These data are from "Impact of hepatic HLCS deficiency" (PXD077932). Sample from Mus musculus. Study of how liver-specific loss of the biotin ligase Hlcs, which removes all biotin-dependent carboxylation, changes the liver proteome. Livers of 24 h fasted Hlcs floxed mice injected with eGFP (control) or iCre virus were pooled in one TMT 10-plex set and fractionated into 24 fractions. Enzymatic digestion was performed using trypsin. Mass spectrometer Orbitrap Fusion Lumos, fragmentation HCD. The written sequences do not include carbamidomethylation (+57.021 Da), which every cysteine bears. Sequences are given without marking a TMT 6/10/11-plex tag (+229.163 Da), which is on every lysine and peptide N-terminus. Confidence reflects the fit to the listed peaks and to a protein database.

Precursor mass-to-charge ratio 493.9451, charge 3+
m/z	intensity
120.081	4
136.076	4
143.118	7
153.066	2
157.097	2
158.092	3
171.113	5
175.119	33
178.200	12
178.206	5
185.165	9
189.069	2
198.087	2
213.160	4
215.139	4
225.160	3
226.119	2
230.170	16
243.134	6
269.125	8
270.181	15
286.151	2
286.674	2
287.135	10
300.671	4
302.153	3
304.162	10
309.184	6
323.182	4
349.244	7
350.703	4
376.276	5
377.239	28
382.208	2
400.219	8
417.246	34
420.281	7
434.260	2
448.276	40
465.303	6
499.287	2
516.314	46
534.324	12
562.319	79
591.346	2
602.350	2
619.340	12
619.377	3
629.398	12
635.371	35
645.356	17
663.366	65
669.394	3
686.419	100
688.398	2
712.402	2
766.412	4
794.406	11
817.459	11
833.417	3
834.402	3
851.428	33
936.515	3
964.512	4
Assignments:
* 175.12 = y1 +R
* 304.16 = y2 +E
* 417.25 = y3 +I
* 516.31 = y4 +V
* 629.40 = y5 +L
* 686.42 = y6 +G
* 817.46 = y7 +M
* 377.24 = b1 +F
* 448.28 = b2 +A
* 562.32 = b3 +N
* 663.37 = b4 +T
* 794.41 = b5 +M
* 851.43 = b6 +G
* 964.51 = b7 +L
* 158.09 = y1-NH3
* 286.15 = y2-H2O
* 287.14 = y2-NH3
* 400.22 = y3-NH3
* 499.29 = y4-NH3
* 669.39 = y6-NH3
* 645.36 = b4-H2O
* 833.42 = b6-H2O
* 834.40 = b6-NH3
* 349.24 = a1
* 420.28 = a2
* 534.32 = a3
* 635.37 = a4
* 766.41 = a5
* 936.52 = a7
* 143.12 = internal-GL-CO
* 171.11 = internal-GL
* 185.17 = internal-LV-CO
* 189.07 = internal-MG
* 213.16 = internal-LV
* 215.14 = internal-IE-CO
* 243.13 = internal-IE
* 270.18 = internal-GLV
* 302.15 = internal-MGL
* 120.08 = imm(F)
* 230.17 = intact tag
Peptide candidates:
  FANTMGLVIER - secure
Modified residues: only the fixed ones; Molecular formula: C63[13C]4H111N16[15N]O18S; Mass error: +1.1 ppm; Intensity explained: 88%; Backbone bonds with an ion: 10 of 10; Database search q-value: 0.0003; Protein's organism: Mus musculus; Residues the ladder does not order: none